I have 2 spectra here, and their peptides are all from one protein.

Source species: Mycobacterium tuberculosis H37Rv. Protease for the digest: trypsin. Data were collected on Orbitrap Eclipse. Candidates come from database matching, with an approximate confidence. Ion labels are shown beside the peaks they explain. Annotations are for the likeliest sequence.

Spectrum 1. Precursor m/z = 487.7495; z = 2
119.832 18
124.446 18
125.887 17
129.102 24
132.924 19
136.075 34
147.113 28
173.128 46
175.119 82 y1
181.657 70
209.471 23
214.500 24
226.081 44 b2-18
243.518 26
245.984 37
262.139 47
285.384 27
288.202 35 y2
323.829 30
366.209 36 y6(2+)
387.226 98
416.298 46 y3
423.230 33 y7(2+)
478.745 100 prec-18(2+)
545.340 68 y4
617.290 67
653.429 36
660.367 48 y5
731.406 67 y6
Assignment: ENADEKIR
Confidence in the match: high, 99%
Close rivals: nothing close

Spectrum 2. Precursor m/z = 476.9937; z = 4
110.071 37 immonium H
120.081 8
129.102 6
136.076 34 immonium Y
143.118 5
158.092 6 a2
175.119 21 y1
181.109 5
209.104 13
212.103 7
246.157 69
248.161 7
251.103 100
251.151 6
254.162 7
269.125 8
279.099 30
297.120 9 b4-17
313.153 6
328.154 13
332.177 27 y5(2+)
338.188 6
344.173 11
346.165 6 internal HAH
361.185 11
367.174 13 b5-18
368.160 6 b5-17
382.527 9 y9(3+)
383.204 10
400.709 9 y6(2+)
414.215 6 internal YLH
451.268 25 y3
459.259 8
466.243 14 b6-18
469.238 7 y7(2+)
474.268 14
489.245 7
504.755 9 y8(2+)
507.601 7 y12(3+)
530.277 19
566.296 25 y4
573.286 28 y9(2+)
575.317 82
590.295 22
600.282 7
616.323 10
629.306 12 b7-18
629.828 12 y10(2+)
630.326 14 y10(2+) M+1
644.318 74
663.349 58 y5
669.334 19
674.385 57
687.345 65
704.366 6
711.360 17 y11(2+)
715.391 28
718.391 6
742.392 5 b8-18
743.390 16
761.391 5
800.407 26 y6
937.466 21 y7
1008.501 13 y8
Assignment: QGAGAVYLHAHHPDIYR
Confidence in the match: high, 99%
Close rivals: nothing close
Probably mixed in: RPEFNVPTQDAR (3+, m/z 477.24): y2 246.157, b2 254.162, y3 361.185, b3 383.204, y4 489.245, b4 530.277, y5 590.295, b5 644.318, y6 687.345, b6 743.390

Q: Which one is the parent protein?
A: Ribonucleoside-diphosphate reductase subunit alpha (nrdE, P9WH75).

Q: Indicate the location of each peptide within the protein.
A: QGAGAVYLHAHHPDIYR (263-279), ENADEKIR (286-293).

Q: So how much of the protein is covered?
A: Residues covered: 25; residues in the protein: 725; coverage: 3%.